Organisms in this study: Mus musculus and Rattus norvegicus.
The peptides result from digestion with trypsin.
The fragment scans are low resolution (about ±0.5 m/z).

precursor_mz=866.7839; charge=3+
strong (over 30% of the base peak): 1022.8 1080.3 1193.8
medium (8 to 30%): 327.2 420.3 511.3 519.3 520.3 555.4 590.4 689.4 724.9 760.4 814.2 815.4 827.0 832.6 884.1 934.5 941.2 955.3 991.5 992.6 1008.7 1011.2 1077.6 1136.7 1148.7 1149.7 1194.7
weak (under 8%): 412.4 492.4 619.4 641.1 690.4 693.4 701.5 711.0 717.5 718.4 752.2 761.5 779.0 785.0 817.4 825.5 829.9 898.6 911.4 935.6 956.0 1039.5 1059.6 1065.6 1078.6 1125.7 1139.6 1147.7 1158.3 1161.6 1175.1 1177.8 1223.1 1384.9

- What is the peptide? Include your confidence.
  VLNLDYNPLGDHVAGM(ox)LAVAVASSR (prob. 99%)

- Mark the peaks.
  327.2 is b3; 420.3 is y4; 519.3 is y5; 555.4 is b5; 590.4 is y6; 689.4 is y7; 718.4 is b6; 760.4 is y8; 779.0 is y16++; 884.1 is y18++; 941.2 is y19++; 955.3 is b18++; 1022.8 is y20++; 1059.6 is y11-H2O; 1077.6 is y11; 1078.6 is y11 iso1; 1080.3 is y21++; 1125.7 is b22++; 1136.7 is y22++; 1148.7 is y12; 1149.7 is y12 iso1; 1193.8 is y23++; 1384.9 is y14